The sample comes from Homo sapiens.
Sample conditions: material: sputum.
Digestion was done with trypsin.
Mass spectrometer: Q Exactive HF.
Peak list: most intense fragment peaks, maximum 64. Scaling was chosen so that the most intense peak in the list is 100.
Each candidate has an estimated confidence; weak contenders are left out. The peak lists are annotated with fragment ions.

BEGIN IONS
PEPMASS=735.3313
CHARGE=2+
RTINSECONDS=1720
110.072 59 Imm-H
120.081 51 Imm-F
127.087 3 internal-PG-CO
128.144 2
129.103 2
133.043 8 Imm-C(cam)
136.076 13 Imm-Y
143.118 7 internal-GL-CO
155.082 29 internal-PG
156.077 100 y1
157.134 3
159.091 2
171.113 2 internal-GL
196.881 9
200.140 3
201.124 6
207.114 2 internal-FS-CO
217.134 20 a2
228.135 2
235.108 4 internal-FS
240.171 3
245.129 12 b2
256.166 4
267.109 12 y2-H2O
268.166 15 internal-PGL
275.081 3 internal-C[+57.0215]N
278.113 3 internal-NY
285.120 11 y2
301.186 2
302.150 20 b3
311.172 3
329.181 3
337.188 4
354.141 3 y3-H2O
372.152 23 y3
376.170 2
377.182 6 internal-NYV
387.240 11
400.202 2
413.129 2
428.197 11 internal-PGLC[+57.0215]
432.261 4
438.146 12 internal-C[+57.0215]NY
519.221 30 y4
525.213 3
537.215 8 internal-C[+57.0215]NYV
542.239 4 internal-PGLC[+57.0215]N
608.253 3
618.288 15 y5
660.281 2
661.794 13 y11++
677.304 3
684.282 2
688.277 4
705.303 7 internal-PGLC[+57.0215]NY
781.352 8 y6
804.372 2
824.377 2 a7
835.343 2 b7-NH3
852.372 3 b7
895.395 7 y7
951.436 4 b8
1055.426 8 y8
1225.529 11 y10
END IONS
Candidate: FPGLC[+57.0215]NYVFSEH
Match confidence: 99%
Modified residues: carbamidomethylation on C5; Explained intensity: 86%; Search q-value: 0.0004; Measured neutral mass: 1468.648 Da